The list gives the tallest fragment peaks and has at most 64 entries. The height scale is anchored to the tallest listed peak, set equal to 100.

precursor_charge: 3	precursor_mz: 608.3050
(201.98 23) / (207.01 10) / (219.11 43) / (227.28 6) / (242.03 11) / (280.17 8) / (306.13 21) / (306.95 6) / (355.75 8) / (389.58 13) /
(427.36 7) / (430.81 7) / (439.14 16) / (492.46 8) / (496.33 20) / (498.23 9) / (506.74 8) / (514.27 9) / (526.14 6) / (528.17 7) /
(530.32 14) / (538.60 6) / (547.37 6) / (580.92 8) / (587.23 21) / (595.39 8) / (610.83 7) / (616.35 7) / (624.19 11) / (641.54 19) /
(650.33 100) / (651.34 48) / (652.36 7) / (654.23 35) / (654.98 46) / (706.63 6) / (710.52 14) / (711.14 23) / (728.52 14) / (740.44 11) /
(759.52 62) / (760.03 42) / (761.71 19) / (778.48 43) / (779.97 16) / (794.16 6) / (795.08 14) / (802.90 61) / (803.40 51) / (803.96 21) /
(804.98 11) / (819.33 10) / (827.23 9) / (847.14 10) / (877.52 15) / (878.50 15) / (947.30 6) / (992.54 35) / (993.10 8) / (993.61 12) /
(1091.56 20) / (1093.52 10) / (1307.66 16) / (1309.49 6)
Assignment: AM[Oxidation]SPISEVDVKPGFSSR [0.99]
Modified residues: oxidation on M2
Chemical formula: C78H127N21O27S
Theoretical neutral mass: 1821.8931 Da
Mass error: +0.0 ppm
Explained intensity: 53%
Observed mass: 1821.893 Da
Order taken from the database: A1-M2, P12-G13, F14-R17
What each peak is: 219.11 is b2, 306.13 is b3, 439.14 is y8++, 496.33 is y4, 498.23 is b5-H2O, 506.74 is y14+++, 514.27 is b10-H2O++, 587.23 is b11++, 610.83 is y11++, 650.33 is y6, 651.34 is y6 M+1, 654.23 is y12++, 711.14 is y13++, 759.52 is y14++, 778.48 is y7, 794.16 is y15-H2O++, 802.90 is y15++, 877.52 is y8, 992.54 is y9, 1091.56 is y10, 1307.66 is y12

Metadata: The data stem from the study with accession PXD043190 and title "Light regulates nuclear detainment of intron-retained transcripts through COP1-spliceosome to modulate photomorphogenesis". Species sampled: Arabidopsis thaliana. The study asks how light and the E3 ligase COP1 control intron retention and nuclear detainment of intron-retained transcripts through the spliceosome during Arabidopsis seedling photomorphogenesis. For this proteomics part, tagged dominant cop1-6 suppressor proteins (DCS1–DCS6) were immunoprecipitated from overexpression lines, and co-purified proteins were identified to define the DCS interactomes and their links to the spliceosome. The sample: genotype: DCS6 overexpression (YFP tag); treatment: immunoprecipitation bait DCS6 (YFP tag). Digestion: trypsin. Acquired on Orbitrap Fusion with HCD. Low-resolution MS/MS; allow 0.5 m/z on fragment masses.